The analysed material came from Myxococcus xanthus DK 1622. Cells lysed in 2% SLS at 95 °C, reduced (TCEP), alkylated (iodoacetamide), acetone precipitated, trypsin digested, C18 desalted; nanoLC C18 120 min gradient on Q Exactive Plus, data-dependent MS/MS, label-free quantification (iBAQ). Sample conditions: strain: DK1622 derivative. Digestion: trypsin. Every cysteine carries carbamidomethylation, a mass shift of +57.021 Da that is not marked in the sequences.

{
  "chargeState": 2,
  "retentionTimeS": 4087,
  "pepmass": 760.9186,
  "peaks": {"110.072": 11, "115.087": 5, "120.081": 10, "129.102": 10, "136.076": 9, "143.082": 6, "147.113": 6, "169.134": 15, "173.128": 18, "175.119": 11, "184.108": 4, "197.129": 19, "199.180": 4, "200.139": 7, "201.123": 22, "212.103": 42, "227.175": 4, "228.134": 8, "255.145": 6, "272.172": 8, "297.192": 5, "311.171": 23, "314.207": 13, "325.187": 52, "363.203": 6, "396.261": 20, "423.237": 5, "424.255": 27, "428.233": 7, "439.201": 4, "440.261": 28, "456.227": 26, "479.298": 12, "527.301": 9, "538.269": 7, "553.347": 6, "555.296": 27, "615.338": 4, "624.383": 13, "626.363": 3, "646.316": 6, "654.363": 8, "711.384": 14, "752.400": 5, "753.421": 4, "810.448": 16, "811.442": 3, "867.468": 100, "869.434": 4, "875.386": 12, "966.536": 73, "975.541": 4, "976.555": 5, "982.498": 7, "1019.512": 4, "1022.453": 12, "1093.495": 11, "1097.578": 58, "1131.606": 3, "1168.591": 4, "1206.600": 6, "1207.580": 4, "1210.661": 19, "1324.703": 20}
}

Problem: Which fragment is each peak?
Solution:
175.119 y_1 +R
272.172 y_2 +P
440.261 y_4 +PA
553.347 y_5 +L
624.383 y_6 +A
753.421 y_7 +E
810.448 y_8 +G
867.468 y_9 +G
966.536 y_10 +V
1097.578 y_11 +M
1210.661 y_12 +L
1324.703 y_13 +N
197.129 b_2 +VP
311.171 b_3 +N
424.255 b_4 +L
555.296 b_5 +M
654.363 b_6 +V
711.384 b_7 +G
255.145 y_2-NH3
423.237 y_4-NH3
538.269 b_5-NH3
169.134 a_2
396.261 a_4
527.301 a_5
752.400 parent-NH3++
184.108 int PN-CO
200.139 int NL-CO
212.103 int PN
228.134 int NL
325.187 int PNL
456.227 int PNLM

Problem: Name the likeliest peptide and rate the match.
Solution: VPNLMVGGEALPAPR (0.99)

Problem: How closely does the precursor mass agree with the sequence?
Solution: Theory gives m/z 760.9163; the error is then +3.0 ppm.

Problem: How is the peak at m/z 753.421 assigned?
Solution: The signal at m/z 753.421 is annotated y_7: the last 7 residues (EALPAPR), charge 1+.

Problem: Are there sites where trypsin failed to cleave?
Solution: Missed cleavages: none.

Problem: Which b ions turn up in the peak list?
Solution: b2, b3, b4, b5, b6 and b7.